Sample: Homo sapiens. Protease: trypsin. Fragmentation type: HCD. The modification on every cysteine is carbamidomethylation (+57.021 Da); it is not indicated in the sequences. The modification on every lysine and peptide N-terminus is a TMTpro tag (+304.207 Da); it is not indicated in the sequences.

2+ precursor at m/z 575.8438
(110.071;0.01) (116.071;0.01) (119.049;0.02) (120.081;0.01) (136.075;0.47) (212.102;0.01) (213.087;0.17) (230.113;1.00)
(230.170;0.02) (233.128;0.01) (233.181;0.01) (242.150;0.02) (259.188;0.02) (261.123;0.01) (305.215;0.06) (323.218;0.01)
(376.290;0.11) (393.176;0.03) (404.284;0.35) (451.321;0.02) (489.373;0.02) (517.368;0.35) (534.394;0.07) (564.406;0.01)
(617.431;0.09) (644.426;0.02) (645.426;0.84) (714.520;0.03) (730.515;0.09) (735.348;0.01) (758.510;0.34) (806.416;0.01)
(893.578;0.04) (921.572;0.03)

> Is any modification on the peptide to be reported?
No, nothing to report.

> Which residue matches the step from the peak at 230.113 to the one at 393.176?
Observed 163.063, residue mass 163.063, matched to tyrosine (Y).

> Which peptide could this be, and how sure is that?
VLQLYPN 0.95

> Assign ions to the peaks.
y2 +PN	230.113
y3 +Y	393.176
b1 +V	404.284
b2 +L	517.368
b3 +Q	645.426
b4 +L	758.510
b5 +Y	921.572
y2-H2O	212.102
y2-NH3	213.087
a1	376.290
a2	489.373
a3	617.431
a4	730.515
a5	893.578
internal YP-CO	233.128
internal LQ	242.150
internal YP	261.123
imm Y	136.075
cleaved tag	305.215

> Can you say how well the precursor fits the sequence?
The error is +1.0 ppm, given a calculated m/z of 575.8432.

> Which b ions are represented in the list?
b1, b2, b3, b4 and b5.

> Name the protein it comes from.
Peptidyl-prolyl cis-trans isomerase FKBP4 (FKBP4, Q02790), residues 379 to 385.